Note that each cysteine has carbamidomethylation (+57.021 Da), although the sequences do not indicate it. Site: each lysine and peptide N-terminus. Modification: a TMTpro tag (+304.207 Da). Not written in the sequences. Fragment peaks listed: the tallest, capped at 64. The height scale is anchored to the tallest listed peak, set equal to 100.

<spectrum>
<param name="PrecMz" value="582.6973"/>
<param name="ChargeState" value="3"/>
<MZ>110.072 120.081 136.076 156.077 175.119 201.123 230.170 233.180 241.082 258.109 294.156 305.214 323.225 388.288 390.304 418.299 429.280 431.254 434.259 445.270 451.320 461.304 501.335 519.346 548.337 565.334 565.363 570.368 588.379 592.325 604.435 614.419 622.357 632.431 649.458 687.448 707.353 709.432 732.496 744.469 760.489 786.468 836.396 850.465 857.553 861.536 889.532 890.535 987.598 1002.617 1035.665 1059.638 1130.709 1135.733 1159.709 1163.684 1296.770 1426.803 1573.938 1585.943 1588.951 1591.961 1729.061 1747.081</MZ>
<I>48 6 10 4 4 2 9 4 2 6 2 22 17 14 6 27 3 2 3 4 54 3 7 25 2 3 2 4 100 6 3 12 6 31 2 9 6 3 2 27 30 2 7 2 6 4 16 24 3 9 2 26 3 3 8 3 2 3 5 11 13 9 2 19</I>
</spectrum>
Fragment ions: 451.320 y1+ | 588.379 y2+ | 687.448 y3+ | 744.469 y4+ | 857.553 y5+ | 429.280 y5++ | 418.299 b1+ | 519.346 b2+ | 632.431 b3+ | 760.489 b4+ | 889.532 b5+ | 1002.617 b6+ | 1059.638 b7+ | 570.368 y2-H2O+ | 501.335 b2-H2O+ | 614.419 b3-H2O+ | 390.304 a1+ | 604.435 a3+ | 732.496 a4+ | 861.536 a5+ | 258.109 int. QE | 294.156 int. GVH | 110.072 Imm-H | 305.214 intact tag
Match: LTLQELGVHK
Conf.: 99%
Lower-ranked matches: none
Modifications: only the fixed ones; Calculated mass: 1745.0697 Da; Precursor mass error: +0.2 ppm; Backbone bonds with an ion: 9 of 9; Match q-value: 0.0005; Protein: FAST kinase domain-containing protein 4 (TBRG4, A0A9F2R0V3); Protein positions: 473-482; Species: Python bivittatus; Observed mass: 1745.070 Da

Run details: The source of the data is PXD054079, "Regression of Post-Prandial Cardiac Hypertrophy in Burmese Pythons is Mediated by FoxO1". Species sampled: Python bivittatus. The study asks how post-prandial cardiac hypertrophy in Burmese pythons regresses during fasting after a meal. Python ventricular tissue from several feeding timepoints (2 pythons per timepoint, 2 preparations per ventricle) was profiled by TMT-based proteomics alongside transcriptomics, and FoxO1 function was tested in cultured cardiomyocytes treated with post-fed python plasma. Enzyme used for proteolysis: trypsin. Analysis was carried out on Q Exactive HF-X. Fragments with a clear isotope pattern were recalculated as singly charged ions.